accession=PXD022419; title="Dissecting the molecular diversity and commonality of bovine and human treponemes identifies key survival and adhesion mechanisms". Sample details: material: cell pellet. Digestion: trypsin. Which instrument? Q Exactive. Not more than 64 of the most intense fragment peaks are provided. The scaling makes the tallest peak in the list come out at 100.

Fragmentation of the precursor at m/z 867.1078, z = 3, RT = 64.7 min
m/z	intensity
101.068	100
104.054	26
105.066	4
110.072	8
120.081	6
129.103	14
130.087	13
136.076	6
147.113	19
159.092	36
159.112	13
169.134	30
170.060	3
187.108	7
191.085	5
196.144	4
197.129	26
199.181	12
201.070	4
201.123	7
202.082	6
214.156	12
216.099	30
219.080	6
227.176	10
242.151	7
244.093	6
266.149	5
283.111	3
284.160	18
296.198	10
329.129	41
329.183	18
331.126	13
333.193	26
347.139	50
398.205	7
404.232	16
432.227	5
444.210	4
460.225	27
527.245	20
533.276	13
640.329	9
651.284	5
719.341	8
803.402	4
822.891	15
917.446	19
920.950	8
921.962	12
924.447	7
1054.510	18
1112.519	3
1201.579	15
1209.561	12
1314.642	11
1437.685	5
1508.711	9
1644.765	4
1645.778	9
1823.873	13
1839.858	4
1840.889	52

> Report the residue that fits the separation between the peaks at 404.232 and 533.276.
Observed difference: 129.044. Matching residue: glutamate (E). Residue mass: 129.043.

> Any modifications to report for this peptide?
Negative.

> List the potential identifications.
MSQLISVPVSNELFHNGNVEAWK, probability 99%

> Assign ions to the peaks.
imm. M = 104.05 | imm. H = 110.07 | imm. F = 120.08 | y1-H2O = 129.10 | y1-NH3 = 130.09 | y1 = 147.11 | imm. W = 159.09 | internal-SV-CO = 159.11 | internal-VP-CO = 169.13 | internal-SV = 187.11 | a2 = 191.09 | internal-VP = 197.13 | internal-LI-CO = 199.18 | b2-H2O = 201.07 | internal-IS = 201.12 | internal-SN = 202.08 | internal-QL-CO = 214.16 | internal-SQ = 216.10 | b2 = 219.08 | internal-LI = 227.18 | internal-QL = 242.15 | internal-NE = 244.09 | internal-SVP-H2O = 266.15 | internal-SVP = 284.16 | internal-VPV = 296.20 | b3-H2O = 329.13 | internal-SQL = 329.18 | internal-SNE = 331.13 | y2 = 333.19 | b3 = 347.14 | internal-PVSN = 398.21 | y3 = 404.23 | a4 = 432.23 | internal-SNEL = 444.21 | b4 = 460.23 | internal-PVSNE = 527.25 | y4 = 533.28 | internal-PVSNEL = 640.33 | y7 = 803.40 | y14 2+ = 822.89 | y8 = 917.45 | y16 2+ = 920.95 | y9 = 1054.51 | y10 = 1201.58 | y11 = 1314.64 | y14 = 1644.77 | y16-NH3 = 1823.87 | y16 = 1840.89

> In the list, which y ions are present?
y1, y2, y3, y4, y7, y8, y9, y10, y11, y14 and y16.

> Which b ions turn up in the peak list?
b2, b3 and b4.

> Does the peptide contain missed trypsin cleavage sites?
Zero.

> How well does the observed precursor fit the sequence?
The calculated value is m/z 867.1040, and the resulting error is +4.4 ppm.